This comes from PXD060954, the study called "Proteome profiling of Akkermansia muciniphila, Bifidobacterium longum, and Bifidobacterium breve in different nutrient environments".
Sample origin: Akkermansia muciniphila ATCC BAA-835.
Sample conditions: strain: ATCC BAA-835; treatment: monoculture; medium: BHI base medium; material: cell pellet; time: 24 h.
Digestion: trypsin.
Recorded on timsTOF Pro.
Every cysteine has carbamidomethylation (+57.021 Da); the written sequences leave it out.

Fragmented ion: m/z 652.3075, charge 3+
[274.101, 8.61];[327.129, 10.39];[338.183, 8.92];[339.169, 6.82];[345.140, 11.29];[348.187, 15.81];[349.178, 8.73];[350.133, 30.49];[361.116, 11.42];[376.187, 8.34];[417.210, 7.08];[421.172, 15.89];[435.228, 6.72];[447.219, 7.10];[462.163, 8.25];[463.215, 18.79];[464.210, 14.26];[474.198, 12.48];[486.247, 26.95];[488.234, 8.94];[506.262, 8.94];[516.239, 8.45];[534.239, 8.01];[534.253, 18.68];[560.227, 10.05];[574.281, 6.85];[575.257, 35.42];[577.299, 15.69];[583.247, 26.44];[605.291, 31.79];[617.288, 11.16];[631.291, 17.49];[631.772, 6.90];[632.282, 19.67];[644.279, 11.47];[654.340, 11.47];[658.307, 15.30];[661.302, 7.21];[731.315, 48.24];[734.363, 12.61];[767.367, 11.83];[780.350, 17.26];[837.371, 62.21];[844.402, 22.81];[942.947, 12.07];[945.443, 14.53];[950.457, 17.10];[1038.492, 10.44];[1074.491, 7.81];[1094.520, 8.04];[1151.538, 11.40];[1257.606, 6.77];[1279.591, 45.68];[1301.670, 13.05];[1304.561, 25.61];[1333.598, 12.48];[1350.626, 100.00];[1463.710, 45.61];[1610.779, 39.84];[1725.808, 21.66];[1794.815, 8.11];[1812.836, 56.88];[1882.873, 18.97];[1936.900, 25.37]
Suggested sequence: AASDFLAQGGSLGYMHAMK (confidence 0.99)
Modified residues: none; Formula: C85H131N23O26S2; Precursor mass error: -3.6 ppm; Backbone bonds with an ion: 12 of 18; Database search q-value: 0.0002; Species: Akkermansia muciniphila; Order taken from the database: G9-S11, H16-K19
Fragment ions: 274.101 -> internal ASD, 327.129 -> b4-H2O, 345.140 -> b4, 350.133 -> internal SDF, 376.187 -> internal DFL, 421.172 -> internal ASDF, 463.215 -> internal SDFL, 474.198 -> b5-H2O, 486.247 -> y4, 577.299 -> a6, 605.291 -> b6, 617.288 -> y5, 631.291 -> y12-H2O 2+, 780.350 -> y6, 837.371 -> y7, 950.457 -> y8, 1151.538 -> y11, 1279.591 -> y12, 1333.598 -> y13-NH3, 1350.626 -> y13, 1463.710 -> y14, 1610.779 -> y15, 1725.808 -> y16, 1794.815 -> y17-H2O, 1812.836 -> y17